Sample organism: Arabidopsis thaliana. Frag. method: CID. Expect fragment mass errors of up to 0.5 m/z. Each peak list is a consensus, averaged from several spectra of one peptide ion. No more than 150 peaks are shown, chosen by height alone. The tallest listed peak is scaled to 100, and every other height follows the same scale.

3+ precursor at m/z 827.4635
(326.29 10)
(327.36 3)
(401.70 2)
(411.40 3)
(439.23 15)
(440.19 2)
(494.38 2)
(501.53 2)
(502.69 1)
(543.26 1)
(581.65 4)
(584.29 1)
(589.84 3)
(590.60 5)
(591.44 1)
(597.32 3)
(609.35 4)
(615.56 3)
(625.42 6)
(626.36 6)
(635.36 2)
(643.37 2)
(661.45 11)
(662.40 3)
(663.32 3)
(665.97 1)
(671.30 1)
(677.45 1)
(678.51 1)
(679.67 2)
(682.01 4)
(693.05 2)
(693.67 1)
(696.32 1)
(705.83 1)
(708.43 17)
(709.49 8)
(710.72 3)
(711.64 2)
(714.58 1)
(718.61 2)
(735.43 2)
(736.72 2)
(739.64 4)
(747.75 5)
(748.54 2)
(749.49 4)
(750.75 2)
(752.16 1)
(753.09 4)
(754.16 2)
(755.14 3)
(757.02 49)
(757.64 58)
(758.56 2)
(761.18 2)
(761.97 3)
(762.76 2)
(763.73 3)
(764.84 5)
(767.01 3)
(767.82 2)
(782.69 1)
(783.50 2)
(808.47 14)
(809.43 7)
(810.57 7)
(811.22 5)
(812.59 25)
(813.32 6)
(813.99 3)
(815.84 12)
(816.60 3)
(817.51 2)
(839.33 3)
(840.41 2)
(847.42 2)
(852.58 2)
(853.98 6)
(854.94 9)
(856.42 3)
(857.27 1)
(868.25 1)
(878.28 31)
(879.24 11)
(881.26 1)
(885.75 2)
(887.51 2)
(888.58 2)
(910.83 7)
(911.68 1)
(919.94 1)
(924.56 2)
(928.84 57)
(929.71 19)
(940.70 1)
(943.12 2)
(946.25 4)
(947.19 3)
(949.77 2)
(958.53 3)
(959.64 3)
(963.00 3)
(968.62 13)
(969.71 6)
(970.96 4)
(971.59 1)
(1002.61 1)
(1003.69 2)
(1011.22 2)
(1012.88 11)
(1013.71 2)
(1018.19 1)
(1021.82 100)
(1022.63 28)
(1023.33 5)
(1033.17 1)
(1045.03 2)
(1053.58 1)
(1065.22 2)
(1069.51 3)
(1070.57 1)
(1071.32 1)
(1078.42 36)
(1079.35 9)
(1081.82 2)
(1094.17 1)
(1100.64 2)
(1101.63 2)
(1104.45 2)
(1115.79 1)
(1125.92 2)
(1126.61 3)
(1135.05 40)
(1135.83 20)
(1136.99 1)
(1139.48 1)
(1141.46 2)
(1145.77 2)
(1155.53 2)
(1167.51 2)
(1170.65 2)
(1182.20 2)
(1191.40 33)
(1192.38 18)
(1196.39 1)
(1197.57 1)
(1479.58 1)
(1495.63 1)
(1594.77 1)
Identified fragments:
- 661.45: y6
- 887.51: y8 +LL
- 958.53: y9 +A
- 615.56: y11^2 +RD
- 878.28: y16^2
- 928.84: y17^2 +T
- 1021.82: y18^2 +W
- 1078.42: y19^2 +L
- 1135.05: y20^2 +L
- 1191.40: y21^2 +I
- 326.29: b3 +(+28.03)-AIL
- 439.23: b4 +L
- 625.42: b5 +W
- 968.62: b8 +TLE
- 761.97: b13^2
- 853.98: b15^2 +AL
- 946.25: b17^2 +LA
- 812.59: y15-H2O^2
- 708.43: y13^2 or b6-H2O
- 757.02: y14^2 or y20^3
- 1012.88: y18-H2O^2 or y18-NH3^2
- 440.19: b4 iso1
- 662.40: y6 iso1
- 969.71: b8 iso1
Best match: (+28.03)-AILLWTLEPGERDALLANEATK(+28.03) (high, 99%)
Mods: dimethylation on the N-terminus and dimethylation on K22